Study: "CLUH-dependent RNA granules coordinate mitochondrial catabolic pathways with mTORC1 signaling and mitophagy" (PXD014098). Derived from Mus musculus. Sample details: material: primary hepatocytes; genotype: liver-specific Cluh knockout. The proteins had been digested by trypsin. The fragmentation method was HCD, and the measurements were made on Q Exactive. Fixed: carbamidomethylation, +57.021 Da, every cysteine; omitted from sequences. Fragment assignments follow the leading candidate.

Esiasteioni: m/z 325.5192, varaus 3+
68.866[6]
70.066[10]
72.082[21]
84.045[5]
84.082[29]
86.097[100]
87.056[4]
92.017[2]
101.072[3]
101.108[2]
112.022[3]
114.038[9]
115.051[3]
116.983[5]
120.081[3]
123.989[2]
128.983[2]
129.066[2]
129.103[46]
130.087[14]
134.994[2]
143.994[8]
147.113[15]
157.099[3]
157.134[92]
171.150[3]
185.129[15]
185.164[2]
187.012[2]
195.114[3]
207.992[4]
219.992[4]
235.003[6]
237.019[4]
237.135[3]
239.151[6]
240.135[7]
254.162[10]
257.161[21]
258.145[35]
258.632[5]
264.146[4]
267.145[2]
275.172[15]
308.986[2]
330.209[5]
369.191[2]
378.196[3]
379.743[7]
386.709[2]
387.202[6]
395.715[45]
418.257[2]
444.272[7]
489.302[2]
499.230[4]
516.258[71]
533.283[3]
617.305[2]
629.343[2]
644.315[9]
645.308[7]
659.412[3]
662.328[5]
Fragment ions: 70.066 (immonium P) | 84.045 (immonium Q-NH3) | 84.082 (immonium K-NH3) | 86.097 (immonium L/I) | 101.072 (immonium Q) | 101.108 (immonium K) | 120.081 (immonium F) | 129.103 (y1-H2O) | 130.087 (y1-NH3) | 147.113 (y1) | 157.134 (a2) | 185.129 (b2) | 254.162 (internal-PR) | 257.161 (y2-H2O) | 258.145 (y2-NH3) | 264.146 (y6(3+)) | 275.172 (y2) | 386.709 (y6-H2O(2+)) | 387.202 (y6-NH3(2+)) | 395.715 (y6(2+)) | 516.258 (internal-PRFD) | 644.315 (internal-PRFDQ)
Candidate: ALPRFDQK
ID confidence: highly likely, 90%
Lower-ranked matches: none in contention
Formula: C44H71N13O12
Intensity explained: 75%
Bonds covered: 3 of 7
From protein: Lipoamide acyltransferase component of branched-chain alpha-keto acid dehydrogenase complex, mitochondrial (Dbt, P53395)
Residues: 428-435
Taxon: Mus musculus
Precursor neutral mass: 973.536 Da
Order taken from the database: A1-L2, P3-D6